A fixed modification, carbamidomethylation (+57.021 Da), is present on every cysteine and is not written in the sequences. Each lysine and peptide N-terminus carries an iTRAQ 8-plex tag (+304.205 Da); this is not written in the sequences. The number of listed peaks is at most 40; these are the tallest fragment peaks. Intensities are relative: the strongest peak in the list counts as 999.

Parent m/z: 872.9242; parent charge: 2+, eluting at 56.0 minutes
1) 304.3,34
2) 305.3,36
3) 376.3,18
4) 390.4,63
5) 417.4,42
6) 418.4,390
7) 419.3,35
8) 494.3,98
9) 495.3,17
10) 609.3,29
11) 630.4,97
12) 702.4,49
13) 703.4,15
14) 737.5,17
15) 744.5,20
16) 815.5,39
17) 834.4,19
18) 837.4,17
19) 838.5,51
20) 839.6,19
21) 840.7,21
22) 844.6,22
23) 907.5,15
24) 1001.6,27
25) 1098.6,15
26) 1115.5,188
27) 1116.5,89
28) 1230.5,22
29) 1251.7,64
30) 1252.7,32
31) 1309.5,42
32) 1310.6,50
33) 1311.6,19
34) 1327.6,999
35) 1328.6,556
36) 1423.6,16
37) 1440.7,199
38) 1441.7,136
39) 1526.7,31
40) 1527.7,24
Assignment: LPDNYTQDTW[Dioxidation]R - highly likely, 85%
Modifications: dioxidation on W10
Theoretical neutral mass: 1743.8371 Da
Error: -1.9 ppm
Intensity explained: 80%
Observed mass: 1743.834 Da
Residues the ladder does not order: T6-Q7, T9-R11
Ions assigned:
  1327.6 y10
  1328.6 y10 M+1
  418.4 b1
  1115.5 y8
  494.3 y3
  630.4 b3
  1116.5 y8 M+1
  1251.7 b8
  390.4 a1
  838.5 y6
  1310.6 y10-17
  1309.5 y10-18
  419.3 b1 M+1
  1252.7 b8 M+1
  609.3 y4
  1001.6 y7
  1230.5 y9
  744.5 b4
  839.6 y6 M+1
  1311.6 y10-17 M+1
  495.3 y3 M+1
  907.5 b5

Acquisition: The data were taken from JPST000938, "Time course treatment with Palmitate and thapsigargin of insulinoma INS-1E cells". Source organism: Rattus rattus. Sample conditions: material: INS-1E insulinoma cells; strain: INS-1E. Digestion protease: trypsin. Measured on LTQ Orbitrap Velos (CID). Low-resolution MS/MS; allow 0.5 m/z on fragment masses.